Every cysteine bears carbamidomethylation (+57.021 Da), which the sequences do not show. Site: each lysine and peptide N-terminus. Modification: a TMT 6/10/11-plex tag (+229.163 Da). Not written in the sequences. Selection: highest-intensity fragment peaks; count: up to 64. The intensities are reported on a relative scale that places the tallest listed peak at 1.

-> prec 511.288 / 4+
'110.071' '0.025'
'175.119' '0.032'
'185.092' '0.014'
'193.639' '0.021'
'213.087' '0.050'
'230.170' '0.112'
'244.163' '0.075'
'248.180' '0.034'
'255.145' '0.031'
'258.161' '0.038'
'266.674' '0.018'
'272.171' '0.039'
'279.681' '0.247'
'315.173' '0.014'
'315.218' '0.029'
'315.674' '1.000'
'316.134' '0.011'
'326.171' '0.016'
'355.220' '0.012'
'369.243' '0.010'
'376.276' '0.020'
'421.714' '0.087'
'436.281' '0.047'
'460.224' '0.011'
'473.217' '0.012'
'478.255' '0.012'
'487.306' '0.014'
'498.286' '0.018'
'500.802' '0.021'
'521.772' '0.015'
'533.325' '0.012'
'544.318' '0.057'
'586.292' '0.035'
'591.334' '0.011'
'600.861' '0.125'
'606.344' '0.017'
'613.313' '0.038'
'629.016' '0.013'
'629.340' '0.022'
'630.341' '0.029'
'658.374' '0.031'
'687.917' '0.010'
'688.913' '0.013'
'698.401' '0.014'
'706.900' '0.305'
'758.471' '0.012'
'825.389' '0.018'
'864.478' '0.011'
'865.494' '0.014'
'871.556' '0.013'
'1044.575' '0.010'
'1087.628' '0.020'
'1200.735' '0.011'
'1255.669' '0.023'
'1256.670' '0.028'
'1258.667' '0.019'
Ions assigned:
m/z 175.119: y1
m/z 185.092: int DP-CO
m/z 193.639: b1++
m/z 213.087: int DP
m/z 230.170: intact tag
m/z 255.145: y2-NH3
m/z 258.161: b2++
m/z 272.171: y2
m/z 315.218: y3++
m/z 315.674: b3++
m/z 326.171: int PDL
m/z 421.714: b5++
m/z 436.281: y5++
m/z 478.255: b6++
m/z 487.306: int EK
m/z 498.286: b2-NH3
m/z 500.802: y6++
m/z 521.772: b7++
m/z 544.318: y7++
m/z 586.292: b8++
m/z 600.861: y8++
m/z 613.313: b3-NH3
m/z 630.341: b3
m/z 658.374: y9++
m/z 706.900: y10++
m/z 758.471: y4
m/z 825.389: b5-NH3
m/z 871.556: y5
m/z 1087.628: y7
Peptide: REDPDLSELEKPR, probability 99%
Modified residues: only the fixed ones
Intensity explained: 76%
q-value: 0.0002
Organism: Mus musculus
Neutral mass: 2041.123 Da
Residues whose order the peaks leave open: none

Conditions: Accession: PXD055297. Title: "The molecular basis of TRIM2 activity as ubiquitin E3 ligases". The study's record names Homo sapiens and Mus musculus. Recorded for this sample: method: TMT isobaric labelling, high pH reversed-phase fractionation, nanoLC-MS/MS DDA; fraction: fraction 7. Cleavage enzyme: trypsin. The method of fragmentation was HCD.